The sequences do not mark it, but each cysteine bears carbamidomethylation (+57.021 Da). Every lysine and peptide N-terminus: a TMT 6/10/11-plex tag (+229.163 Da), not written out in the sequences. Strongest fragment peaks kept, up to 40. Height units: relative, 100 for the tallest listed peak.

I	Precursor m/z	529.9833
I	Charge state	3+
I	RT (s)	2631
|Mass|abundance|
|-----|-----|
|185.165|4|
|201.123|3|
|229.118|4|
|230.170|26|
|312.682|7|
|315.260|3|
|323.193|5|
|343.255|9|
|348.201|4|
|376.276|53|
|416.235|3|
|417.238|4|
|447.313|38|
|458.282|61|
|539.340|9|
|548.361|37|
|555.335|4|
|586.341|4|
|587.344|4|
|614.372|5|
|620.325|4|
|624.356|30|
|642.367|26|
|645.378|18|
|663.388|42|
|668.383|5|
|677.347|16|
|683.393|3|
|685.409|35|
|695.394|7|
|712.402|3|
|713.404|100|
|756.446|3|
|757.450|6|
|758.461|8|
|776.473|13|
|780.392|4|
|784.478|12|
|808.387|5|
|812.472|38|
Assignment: LDPSAVLDTAK (confidence 99%)
Mods: only the fixed ones
Precursor mass error: -0.3 ppm
Bond coverage: 10 of 10
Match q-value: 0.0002
From protein: Leucine-rich PPR motif-containing protein, mitochondrial (Lrpprc, Q5SGE0)
Protein positions: 739-749
Species: Rattus norvegicus
Precursor neutral mass: 1586.928 Da
Order taken from the database: none
Labelled peaks: 201.123 [int LD-CO]; 229.118 [int LD]; 230.170 [intact tag]; 315.260 [a1]; 323.193 [y4-H2O 2+]; 343.255 [b1]; 376.276 [y1]; 447.313 [y2]; 458.282 [b2]; 548.361 [y3]; 555.335 [b3]; 614.372 [a4]; 624.356 [b4-H2O]; 642.367 [b4]; 645.378 [y4-H2O]; 663.388 [y4]; 685.409 [a5]; 695.394 [b5-H2O]; 713.404 [b5]; 758.461 [y5-H2O]; 776.473 [y5]; 784.478 [a6]; 812.472 [b6]

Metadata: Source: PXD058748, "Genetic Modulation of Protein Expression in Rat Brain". Taxon: Rattus norvegicus. Conditions of this sample: material: whole brain. Peptides were produced with trypsin as the protease. Spectra were recorded on Orbitrap Fusion using HCD fragmentation.